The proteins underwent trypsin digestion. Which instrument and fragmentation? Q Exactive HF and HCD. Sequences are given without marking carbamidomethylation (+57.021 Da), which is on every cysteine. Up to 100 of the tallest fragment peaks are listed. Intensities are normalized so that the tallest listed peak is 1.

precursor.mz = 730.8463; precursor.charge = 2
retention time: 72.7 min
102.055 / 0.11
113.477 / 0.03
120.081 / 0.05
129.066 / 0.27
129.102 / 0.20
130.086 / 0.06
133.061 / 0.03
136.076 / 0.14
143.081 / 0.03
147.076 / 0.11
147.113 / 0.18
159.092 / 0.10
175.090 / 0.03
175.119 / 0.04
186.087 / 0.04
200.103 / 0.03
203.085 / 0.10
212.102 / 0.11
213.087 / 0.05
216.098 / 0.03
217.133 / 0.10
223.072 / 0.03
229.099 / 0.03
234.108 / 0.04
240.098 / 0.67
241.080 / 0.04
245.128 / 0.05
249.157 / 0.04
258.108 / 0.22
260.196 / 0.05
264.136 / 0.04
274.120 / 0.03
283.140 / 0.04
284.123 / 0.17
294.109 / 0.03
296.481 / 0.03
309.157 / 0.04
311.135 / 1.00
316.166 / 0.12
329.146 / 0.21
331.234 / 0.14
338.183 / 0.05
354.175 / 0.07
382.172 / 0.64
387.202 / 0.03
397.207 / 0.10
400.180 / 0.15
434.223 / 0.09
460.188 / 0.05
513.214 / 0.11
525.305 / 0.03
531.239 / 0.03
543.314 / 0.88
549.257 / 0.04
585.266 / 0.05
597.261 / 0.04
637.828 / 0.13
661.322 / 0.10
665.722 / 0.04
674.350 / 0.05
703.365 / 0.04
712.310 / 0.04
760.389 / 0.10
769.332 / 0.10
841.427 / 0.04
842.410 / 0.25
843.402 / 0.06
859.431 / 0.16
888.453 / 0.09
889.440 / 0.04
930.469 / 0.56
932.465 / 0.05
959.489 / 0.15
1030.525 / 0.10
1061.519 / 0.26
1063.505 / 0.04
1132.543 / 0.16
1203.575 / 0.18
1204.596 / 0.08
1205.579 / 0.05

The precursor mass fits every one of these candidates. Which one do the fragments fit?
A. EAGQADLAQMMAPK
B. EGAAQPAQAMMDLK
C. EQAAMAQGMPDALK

Final answer: C, EQAAMAQGMPDALK. The matched b and y ions number 3 for A, 7 for B and 13 for C.

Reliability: confident, 99%
Assigned peaks:
102.06,a1
129.10,y1-H2O
130.09,y1-NH3
143.08,int AA
147.11,y1
175.09,int AM-CO
186.09,int QG
200.10,int QA
203.09,int AM
213.09,int PD
229.10,int MP
240.10,b2-H2O
241.08,b2-NH3
258.11,b2
260.20,y2
274.12,int AAM
284.12,int PDA
311.14,b3-H2O
329.15,b3
331.23,y3
382.17,b4-H2O
397.21,int PDAL
400.18,b4
513.21,b5-H2O
525.31,y5-H2O
543.31,y5
674.35,y6
712.31,b7-H2O
769.33,b8-H2O
841.43,y8-H2O
842.41,y8-NH3
859.43,y8
930.47,y9
1061.52,y10
1132.54,y11
1203.58,y12